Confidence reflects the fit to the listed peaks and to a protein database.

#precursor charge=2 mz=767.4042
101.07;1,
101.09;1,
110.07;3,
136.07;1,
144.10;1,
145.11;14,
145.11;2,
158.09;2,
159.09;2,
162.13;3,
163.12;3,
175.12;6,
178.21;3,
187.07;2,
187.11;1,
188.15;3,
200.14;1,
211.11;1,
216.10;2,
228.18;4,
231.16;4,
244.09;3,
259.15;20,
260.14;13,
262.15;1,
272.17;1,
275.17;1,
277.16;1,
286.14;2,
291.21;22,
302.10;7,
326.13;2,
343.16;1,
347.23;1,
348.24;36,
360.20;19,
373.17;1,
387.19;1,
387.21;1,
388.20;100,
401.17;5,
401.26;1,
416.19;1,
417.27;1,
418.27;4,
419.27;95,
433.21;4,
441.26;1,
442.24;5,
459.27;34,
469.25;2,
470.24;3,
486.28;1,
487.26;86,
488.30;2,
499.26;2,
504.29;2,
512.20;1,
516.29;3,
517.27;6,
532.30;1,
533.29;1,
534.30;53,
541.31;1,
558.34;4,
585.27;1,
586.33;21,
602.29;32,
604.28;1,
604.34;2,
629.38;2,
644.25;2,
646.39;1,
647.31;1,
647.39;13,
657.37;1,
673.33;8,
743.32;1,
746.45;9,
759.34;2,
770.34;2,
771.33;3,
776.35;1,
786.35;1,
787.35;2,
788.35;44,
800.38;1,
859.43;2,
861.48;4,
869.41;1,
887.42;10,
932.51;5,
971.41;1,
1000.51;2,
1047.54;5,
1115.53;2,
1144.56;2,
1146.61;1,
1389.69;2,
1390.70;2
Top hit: (+144.10)-NEVDADVIN(+0.98)AGK(+144.10) (confident, 99%)
Molecular formula: C59[13C]6H108N16[15N]2O24; Mass error: +0.8 ppm; Bonds covered: 11 of 11; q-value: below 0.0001; Measured neutral mass: 1532.794 Da
What each peak is:
ion	m/z
y1	291.21
y2	348.24
y3	419.27
y4	534.30
y5	647.39
y6	746.45
y7	861.48
y8	932.51
y9	1047.54
y10	1146.61
b1	259.15
b2	388.20
b3	487.26
b4	602.29
b5	673.33
b6	788.35
b7	887.42
b8	1000.51
b9	1115.53
y3-H2O	401.26
y4-H2O	516.29
y4-NH3	517.27
b3-H2O	469.25
b3-NH3	470.24
b4-NH3	585.27
b6-H2O	770.34
b6-NH3	771.33
b7-H2O	869.41
a1	231.16
a2	360.20
a3	459.27
a7	859.43
internal-DA	187.07
internal-N(+0.98)AG	244.09
internal-VDA	286.14
internal-DAD	302.10
internal-VDAD	401.17
intact tag	145.11

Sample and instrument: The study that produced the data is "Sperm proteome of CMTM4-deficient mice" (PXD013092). Sample source (organism): Mus musculus. Sample conditions: material: sperm; itraq mix: Cmtm4 knockout and wild type. Protease for the digest: trypsin. Spectra from Q Exactive.